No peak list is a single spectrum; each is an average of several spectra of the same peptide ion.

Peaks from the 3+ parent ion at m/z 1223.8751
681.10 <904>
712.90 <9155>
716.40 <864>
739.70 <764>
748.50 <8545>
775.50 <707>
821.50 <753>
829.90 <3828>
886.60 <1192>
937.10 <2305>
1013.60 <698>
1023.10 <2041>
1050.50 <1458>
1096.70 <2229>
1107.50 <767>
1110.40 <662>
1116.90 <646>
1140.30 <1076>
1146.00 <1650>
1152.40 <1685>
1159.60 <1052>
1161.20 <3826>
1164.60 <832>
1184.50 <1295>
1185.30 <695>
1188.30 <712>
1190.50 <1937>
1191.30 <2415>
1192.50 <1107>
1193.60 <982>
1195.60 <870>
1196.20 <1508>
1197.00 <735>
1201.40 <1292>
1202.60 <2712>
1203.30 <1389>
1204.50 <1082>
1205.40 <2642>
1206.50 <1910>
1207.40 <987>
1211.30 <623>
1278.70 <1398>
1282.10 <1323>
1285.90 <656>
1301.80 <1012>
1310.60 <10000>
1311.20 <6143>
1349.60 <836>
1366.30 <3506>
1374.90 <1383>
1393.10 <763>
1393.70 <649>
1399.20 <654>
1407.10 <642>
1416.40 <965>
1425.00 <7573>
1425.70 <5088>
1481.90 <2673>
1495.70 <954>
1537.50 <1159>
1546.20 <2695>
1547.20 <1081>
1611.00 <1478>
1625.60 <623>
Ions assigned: 1164.60 (y9) | 712.90 (y11^2 +PY) | 1495.70 (y12 +A) | 748.50 (y12^2) | 829.90 (y13^2 +Y) | 886.60 (y14^2 +L) | 937.10 (y15^2 +T) | 1023.10 (y17^2 +GD) | 1096.70 (y18^2 +M(+15.99)) | 1161.20 (y19^2 +E) | 1282.10 (y21^2 +LE) | 1310.60 (y22^2 +G) | 1374.90 (y23^2 +Q) | 1425.00 (y24^2 +T) | 1481.90 (y25^2 +I) | 1546.20 (y26^2 +E) | 1611.00 (y27^2 +E) | 1116.90 (y28^3 +Q) | 1146.00 (y29^3 +S) | 1050.50 (b9) | 1107.50 (b10 +G) | 1349.60 (b12 +LE) | 1625.60 (b14 +EM(+15.99)) | 1301.80 (y22-H2O^2) | 1202.60 (b11-H2O) | 1407.10 (b25-H2O^2) | 1416.40 (b25^2 or y24-H2O^2)
Suggested sequence: AYSQEEITQGLEEM(+15.99)GDTLYAPYSTHFQM(+15.99)QNR 99%
Theoretical neutral mass: 3668.6035 Da | Residues the ladder does not order: A1-Y2, L11-E12, G15-D16, P21-Y22, S23-R31

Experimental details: The sample comes from Rattus norvegicus. The technique used to fragment the peptides was CID. The fragment scans are low resolution (about ±0.5 m/z).